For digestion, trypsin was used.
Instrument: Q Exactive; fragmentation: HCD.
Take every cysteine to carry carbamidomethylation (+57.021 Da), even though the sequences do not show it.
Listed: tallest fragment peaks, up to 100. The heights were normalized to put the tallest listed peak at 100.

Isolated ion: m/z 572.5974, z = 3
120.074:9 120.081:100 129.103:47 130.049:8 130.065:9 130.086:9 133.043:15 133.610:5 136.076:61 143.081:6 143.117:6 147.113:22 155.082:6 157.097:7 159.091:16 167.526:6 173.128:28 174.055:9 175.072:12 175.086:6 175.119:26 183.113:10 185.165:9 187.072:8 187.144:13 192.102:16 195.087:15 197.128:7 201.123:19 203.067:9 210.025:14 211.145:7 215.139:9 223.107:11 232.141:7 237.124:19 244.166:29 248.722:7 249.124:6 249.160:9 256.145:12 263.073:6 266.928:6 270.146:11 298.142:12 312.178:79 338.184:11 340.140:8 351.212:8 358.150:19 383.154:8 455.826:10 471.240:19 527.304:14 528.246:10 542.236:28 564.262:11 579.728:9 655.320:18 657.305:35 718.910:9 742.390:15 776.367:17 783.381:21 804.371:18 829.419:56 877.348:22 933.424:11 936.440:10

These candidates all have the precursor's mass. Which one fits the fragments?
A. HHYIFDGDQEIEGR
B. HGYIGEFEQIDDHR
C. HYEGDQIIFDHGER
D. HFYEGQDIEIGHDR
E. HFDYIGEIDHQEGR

Chosen: B (HGYIGEFEQIDDHR). Match counts for b and y ions: 2 for A, 11 for B, 1 for C, 2 for D and 2 for E.

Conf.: 0.99
Peaks accounted for: y(1) +R = 175.119; y(2) +H = 312.178; y(4) +DD = 542.236; y(5) +I = 655.320; y(6) +Q = 783.381; b(2) +HG = 195.087; b(3) +Y = 358.150; b(4) +I = 471.240; b(6) +GE = 657.305; b(7) +F = 804.371; b(8) +E = 933.424; b(3)-H2O = 340.140; immonium F = 120.081; immonium Y = 136.076